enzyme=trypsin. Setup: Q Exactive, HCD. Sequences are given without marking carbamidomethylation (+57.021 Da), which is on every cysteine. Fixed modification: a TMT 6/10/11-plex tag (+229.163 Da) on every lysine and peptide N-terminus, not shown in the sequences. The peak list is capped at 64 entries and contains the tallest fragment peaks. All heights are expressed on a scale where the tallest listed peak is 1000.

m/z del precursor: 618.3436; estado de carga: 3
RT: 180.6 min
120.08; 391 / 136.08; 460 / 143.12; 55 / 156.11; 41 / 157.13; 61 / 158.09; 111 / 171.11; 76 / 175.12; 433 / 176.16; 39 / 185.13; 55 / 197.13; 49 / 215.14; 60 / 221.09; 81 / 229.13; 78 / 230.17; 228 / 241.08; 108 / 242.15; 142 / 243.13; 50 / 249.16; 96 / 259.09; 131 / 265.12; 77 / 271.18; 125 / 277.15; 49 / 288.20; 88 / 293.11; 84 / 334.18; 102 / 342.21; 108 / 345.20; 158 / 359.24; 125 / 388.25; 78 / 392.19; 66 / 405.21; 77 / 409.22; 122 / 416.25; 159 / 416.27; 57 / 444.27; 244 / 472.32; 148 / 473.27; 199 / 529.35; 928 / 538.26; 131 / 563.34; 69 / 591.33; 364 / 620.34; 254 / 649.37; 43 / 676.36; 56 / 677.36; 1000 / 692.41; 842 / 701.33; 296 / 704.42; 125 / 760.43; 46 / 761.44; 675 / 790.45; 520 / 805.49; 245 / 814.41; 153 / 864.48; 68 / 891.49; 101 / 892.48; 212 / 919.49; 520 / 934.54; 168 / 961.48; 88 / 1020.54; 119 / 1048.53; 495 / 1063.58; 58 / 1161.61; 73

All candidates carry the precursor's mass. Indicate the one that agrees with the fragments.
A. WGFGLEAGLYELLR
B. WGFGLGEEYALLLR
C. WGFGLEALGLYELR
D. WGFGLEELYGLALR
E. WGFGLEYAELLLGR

D.

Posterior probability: 0.99
Ion assignments: 175.12 y(1) | 288.20 y(2) | 359.24 y(3) | 472.32 y(4) | 529.35 y(5) | 692.41 y(6) | 805.49 y(7) | 934.54 y(8) | 1063.58 y(9) | 416.25 b(1) | 473.27 b(2) | 620.34 b(3) | 677.36 b(4) | 790.45 b(5) | 919.49 b(6) | 1048.53 b(7) | 1161.61 b(8) | 158.09 y(1)-NH3 | 271.18 y(2)-NH3 | 342.21 y(3)-NH3 | 388.25 a(1) | 649.37 a(4) | 891.49 a(6) | 1020.54 a(7) | 143.12 internal GL-CO | 157.13 internal LA-CO | 171.11 internal GL | 185.13 internal LA | 215.14 internal LE-CO | 221.09 internal YG | 241.08 internal EE-H2O | 242.15 internal GLA | 243.13 internal LE | 249.16 internal LY-CO | 259.09 internal EE | 277.15 internal LY | 334.18 internal LYG | 405.21 internal YGLA | 120.08 imm(F) | 136.08 imm(Y) | 230.17 intact tag